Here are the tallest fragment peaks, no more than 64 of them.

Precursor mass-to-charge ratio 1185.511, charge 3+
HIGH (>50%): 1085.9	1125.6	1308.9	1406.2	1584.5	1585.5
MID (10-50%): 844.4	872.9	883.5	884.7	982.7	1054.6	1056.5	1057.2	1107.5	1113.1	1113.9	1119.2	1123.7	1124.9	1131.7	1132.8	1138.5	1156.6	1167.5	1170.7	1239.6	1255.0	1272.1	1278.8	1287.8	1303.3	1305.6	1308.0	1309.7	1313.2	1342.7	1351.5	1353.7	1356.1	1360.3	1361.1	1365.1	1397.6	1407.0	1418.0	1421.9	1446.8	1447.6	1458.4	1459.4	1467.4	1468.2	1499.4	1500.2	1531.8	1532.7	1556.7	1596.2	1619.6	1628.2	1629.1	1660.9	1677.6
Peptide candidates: {"DNLTLWTSDMQGEDSEQRGGEQLQDVEQEES selected as M+1": 0.25, "DNLTLWTSDMQGEDSEQRGGEQLQ(deam)DVEQEES": 0.20, "DNLTLWTSDMQGEDSEQRGGEQLQDVEQ(deam)EES": 0.15, "DNLTLWTSDMQGEDSEQ(deam)RGGEQLQDVEQEES": 0.15}
Measured neutral mass: 3553.511 Da (M+1 peak)
What each peak is for the leading candidate: 844.4 (b(7)); 1124.9 (y(20)++); 1239.6 (b(22)++); 1255.0 (y(22)++); 1305.6 (b(11)); 1360.3 (b(24)++); 1406.2 (y(25)++); 1418.0 (b(25)++); 1467.4 (b(26)++); 1499.4 (y(26)++); 1531.8 (b(27)++)

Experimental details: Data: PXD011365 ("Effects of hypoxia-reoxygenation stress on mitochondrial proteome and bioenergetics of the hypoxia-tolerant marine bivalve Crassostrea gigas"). Species sampled: Magallana gigas. Recorded for this sample: material: gill mitochondria; extract: phosphoprotein-enriched mitochondrial proteins. enzyme=trypsin. The fragment scans are low resolution (about ±0.5 m/z).